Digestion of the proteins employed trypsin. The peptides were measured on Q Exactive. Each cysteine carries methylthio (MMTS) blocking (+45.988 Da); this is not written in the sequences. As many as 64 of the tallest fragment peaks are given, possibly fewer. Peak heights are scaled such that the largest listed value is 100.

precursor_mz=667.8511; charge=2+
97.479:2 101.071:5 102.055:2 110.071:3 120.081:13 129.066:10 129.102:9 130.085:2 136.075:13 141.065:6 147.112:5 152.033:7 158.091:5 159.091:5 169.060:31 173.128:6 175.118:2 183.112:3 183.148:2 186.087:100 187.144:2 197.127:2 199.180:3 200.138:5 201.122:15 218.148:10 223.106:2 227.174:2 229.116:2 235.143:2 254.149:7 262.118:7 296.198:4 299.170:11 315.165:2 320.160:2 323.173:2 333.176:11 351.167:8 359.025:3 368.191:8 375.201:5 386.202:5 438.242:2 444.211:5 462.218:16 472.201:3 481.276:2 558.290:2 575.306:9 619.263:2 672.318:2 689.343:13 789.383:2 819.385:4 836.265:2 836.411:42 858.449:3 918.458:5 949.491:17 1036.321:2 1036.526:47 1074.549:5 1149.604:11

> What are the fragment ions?
101.07 = Imm-Q; 102.06 = Imm-E; 120.08 = Imm-F; 129.10 = y1-H2O+; 130.09 = y1-NH3+; 147.11 = y1+; 158.09 = a2+; 169.06 = b2-NH3+; 186.09 = b2+; 200.14 = y2-H2O+; 201.12 = y2-NH3+; 218.15 = y2+; 262.12 = internal FN; 299.17 = b3+; 315.17 = y3-H2O+; 333.18 = y3+; 368.19 = b4-H2O+; 375.20 = internal IFN; 386.20 = b4+; 444.21 = y4-H2O+; 462.22 = y4+; 472.20 = internal NIED; 481.28 = b5-H2O+; 575.31 = y5+; 672.32 = y6-NH3+; 689.34 = y6+; 819.39 = y7-NH3+; 836.41 = y7+; 949.49 = y8+; 1036.53 = y9+; 1149.60 = y10+

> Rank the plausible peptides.
GQISIFNIEDAK
Confidence in the match: near certain

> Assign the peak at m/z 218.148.
Peak at m/z 218.148, assigned y2+: the last 2 residues (AK), charge 1+.

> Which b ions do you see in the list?
b2, b3 and b4.